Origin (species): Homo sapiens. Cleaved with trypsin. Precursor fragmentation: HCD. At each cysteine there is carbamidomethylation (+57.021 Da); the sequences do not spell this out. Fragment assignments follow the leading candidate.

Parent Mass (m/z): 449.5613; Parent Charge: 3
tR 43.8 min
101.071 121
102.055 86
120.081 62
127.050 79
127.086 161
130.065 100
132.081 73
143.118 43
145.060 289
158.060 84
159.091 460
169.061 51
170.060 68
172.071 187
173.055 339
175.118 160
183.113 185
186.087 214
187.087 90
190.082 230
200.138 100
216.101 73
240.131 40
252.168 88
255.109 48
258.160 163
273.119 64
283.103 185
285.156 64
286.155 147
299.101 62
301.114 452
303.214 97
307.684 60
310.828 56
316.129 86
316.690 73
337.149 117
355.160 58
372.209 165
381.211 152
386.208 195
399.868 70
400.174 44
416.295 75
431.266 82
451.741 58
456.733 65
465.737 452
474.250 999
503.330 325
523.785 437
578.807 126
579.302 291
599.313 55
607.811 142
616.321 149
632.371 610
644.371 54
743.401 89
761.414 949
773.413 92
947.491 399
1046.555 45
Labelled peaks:
175.118,y1
303.214,y2
416.295,y3
503.330,y4
252.168,y4(2+)
632.371,y5
316.690,y5(2+)
761.414,y6
381.211,y6(2+)
947.491,y7
474.250,y7(2+)
1046.555,y8
523.785,y8(2+)
616.321,y10(2+)
173.055,b2
301.114,b3
200.138,y3-NH3(2+)
307.684,y5-H2O(2+)
743.401,y6-H2O
372.209,y6-H2O(2+)
465.737,y7-NH3(2+)
578.807,y9-H2O(2+)
579.302,y9-NH3(2+)
607.811,y10-NH3(2+)
283.103,b3-H2O
145.060,a2
273.119,a3
186.087,internal GQ
258.160,internal VW-CO
285.156,internal GQV
286.155,internal VW
316.129,internal WE
101.071,immonium Q
102.055,immonium E
159.091,immonium W
Suggested sequence: N[+0.9840]GQVWEESLKR (confidence 98%)
Calculated mass: 1345.6626 Da
Precursor error: -0.4 ppm
Share of listed intensity explained: 77%
Bonds covered: 10 of 10
Residues the ladder does not order: none